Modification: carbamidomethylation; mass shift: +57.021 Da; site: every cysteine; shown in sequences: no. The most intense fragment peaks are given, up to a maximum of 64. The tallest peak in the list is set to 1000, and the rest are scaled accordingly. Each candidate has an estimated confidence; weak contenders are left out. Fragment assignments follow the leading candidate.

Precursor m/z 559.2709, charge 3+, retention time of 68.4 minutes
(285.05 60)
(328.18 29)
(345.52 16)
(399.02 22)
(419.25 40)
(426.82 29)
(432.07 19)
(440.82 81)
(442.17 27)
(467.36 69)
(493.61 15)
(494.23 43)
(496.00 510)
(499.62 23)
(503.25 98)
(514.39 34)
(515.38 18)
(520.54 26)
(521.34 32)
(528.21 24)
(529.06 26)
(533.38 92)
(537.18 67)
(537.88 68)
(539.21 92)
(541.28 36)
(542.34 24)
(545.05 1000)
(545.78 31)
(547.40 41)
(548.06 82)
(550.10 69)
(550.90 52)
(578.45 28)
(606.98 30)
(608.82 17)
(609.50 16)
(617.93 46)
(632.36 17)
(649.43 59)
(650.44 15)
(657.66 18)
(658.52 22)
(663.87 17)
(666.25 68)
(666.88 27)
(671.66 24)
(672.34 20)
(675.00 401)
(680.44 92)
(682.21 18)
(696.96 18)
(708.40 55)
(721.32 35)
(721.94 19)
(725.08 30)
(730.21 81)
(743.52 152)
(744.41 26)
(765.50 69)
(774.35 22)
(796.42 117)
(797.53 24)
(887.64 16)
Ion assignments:
328.18  b2
440.82  b7²⁺
442.17  b3
467.36  y8²⁺
496.00  y13³⁺
503.25  y5-H2O or y9²⁺
514.39  b8²⁺
521.34  y5
578.45  b9²⁺
606.98  b10²⁺
617.93  y11²⁺
649.43  y6
650.44  y6 M+1
675.00  y12²⁺
680.44  b11²⁺
730.21  b12²⁺
743.52  y13²⁺ or b6
765.50  b13²⁺
796.42  y7
797.53  y7 M+1
Top hit: (+43.01)-FHNETAHFQGFVAK 85% / none of these 15%
Modifications: carbamylation on the N-terminus
Elemental formula: C77H106N22O21
Calculated mass: 1674.7903 Da
Error: +0.3 ppm
Protein's organism: Bacillus subtilis
Measured neutral mass: 1674.791 Da
Residues the ladder does not order: E4-A6

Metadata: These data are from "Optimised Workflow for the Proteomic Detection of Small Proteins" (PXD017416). The biological source of the sample is Bacillus subtilis subsp. subtilis str. 168. Experimental condition: strain: 168 trp+; material: cells; extract: Lys-C digest; method: LTQ Orbitrap Elite, CID. Fragment ions were generated by CID. Fragment m/z values are accurate only to about 0.5.